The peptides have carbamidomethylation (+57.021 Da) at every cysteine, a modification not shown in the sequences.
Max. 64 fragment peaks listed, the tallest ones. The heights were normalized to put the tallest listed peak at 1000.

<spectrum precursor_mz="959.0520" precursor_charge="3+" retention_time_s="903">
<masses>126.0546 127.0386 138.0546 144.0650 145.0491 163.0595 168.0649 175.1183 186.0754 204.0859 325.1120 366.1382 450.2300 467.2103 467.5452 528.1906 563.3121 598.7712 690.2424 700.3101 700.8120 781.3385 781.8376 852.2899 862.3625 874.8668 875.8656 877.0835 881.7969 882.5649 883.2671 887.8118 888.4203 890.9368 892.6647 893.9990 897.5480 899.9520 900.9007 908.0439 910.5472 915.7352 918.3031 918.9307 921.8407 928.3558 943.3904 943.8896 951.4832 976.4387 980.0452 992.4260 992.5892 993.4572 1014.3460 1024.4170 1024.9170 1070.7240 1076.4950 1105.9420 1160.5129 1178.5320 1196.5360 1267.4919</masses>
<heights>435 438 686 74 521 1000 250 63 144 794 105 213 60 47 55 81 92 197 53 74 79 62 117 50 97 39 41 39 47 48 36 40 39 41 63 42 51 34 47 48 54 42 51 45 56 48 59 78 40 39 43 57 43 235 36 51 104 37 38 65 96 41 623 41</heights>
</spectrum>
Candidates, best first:
1. NNSDISSTR plus an N-glycan near 1882 Da; its composition is open (0.90)
Measured neutral mass: 2874.134 Da
Ions assigned:
mz,ion
138.0546,HexNAc fragment
144.0650,HexNAc fragment
168.0649,HexNAc-2H2O
175.1183,y1
186.0754,HexNAc-H2O
204.0859,HexNAc
366.1382,HexHexNAc
450.2300,y4
467.2103,Y2+++
467.5452,Y2+++ iso1
528.1906,Hex2HexNAc
563.3121,y5
598.7712,Y1++
700.3101,Y2++
700.8120,Y2++ iso1
781.3385,Y3++
862.3625,Y4++
943.3904,Y5++
943.8896,Y5++ iso1
993.4572,Y0
1196.5360,Y1

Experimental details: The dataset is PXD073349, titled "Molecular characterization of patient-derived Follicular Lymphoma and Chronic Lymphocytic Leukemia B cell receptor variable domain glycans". Organism(s): Homo sapiens. Sample conditions: material: B cell receptor immunoglobulin (gel band); isotype: IgM. Protease: trypsin. Instrument of acquisition: Orbitrap Exploris 480.